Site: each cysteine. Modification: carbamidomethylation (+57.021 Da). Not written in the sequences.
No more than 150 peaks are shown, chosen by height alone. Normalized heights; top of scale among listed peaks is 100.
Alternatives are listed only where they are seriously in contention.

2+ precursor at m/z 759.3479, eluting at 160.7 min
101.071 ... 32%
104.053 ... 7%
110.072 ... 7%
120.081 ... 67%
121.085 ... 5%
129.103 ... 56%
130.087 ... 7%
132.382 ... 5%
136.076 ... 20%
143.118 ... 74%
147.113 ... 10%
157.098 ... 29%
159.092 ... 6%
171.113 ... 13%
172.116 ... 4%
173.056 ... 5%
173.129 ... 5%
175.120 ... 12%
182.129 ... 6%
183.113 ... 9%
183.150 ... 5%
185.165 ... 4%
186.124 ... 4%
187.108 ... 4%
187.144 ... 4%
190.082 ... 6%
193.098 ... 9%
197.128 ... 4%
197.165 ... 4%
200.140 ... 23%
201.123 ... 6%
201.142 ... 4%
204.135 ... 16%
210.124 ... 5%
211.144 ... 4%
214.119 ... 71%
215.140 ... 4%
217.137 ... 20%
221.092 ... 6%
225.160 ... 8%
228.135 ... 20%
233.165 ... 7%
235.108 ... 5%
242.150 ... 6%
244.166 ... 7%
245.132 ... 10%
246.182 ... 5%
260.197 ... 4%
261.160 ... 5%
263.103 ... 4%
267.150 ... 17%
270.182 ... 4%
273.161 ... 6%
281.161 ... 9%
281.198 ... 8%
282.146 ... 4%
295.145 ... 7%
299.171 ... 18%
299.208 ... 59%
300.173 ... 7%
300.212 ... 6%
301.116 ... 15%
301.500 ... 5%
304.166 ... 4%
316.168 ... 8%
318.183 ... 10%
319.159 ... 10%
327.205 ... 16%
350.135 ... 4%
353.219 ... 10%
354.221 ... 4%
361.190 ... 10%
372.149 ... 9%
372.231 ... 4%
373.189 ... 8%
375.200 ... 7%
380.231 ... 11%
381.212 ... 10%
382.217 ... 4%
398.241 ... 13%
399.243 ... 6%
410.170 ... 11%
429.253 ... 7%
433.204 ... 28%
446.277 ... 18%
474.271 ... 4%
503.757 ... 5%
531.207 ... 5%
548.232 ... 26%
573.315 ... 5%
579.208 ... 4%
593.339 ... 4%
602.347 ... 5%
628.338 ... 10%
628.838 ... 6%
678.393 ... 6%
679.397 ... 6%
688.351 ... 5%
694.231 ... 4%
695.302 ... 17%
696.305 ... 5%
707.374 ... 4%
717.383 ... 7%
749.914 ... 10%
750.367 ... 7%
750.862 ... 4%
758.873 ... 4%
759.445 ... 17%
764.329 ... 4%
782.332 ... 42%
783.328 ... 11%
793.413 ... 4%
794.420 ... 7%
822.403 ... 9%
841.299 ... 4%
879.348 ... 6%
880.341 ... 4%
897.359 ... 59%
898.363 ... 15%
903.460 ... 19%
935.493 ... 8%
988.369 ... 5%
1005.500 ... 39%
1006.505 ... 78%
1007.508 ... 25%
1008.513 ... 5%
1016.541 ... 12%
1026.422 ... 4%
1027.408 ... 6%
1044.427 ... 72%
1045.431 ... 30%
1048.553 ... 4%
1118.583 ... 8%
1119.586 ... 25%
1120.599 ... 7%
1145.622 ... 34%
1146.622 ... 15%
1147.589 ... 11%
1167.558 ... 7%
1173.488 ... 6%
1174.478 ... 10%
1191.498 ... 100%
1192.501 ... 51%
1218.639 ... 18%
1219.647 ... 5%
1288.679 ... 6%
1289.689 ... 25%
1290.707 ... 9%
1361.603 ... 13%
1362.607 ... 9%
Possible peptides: {"GVGIFFDSFDNDGK": 0.99}
Modifications: none; Elemental formula: C69H96N16O23; Error: -1.4 ppm; Matched intensity: 46%; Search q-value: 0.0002; Neutral mass: 1516.681 Da; Specificity: one end was not made by the enzyme; Residues whose order the peaks leave open: G1-V2
Assignments: y10 1191.50, y9 1044.43, b3 214.12, F immonium 120.08, a4 299.21, y8 897.36, a2 129.10, y10 13C 1192.50, y7 782.33, y9 13C 1045.43, b2 157.10, y4 433.20, y5 548.23, a5 446.28, y6 695.30, y2 204.14, b4 327.21, y8 13C 898.36, y12 1361.60, y7 13C 783.33, int. FFD 410.17, y10-NH3 1174.48, y1 147.11, int. GIF 318.18, y3 319.16, y12 13C 1362.61, y1-NH3 130.09, a4 13C 300.21, y9-NH3 1027.41, y10-H2O 1173.49, y8-H2O 879.35, y6 13C 696.31, F immonium 13C 121.09, y5-NH3 531.21, b5 474.27, int. FDS 350.14, a3 186.12, y7-H2O 764.33, y9-H2O 1026.42, y2-NH3 187.11, int. VGI 270.18

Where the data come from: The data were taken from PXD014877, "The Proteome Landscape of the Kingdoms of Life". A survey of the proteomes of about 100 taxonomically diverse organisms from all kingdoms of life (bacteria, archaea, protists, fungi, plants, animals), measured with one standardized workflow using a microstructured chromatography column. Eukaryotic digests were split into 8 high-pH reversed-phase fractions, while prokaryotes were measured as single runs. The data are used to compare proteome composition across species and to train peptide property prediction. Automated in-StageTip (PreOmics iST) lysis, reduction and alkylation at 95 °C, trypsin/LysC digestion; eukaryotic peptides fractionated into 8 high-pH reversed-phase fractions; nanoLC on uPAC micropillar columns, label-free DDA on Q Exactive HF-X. Conditions of this sample: organism: Gallus gallus; fraction: high-pH fraction 7. The protease here was trypsin. MS2 fragmentation method: HCD.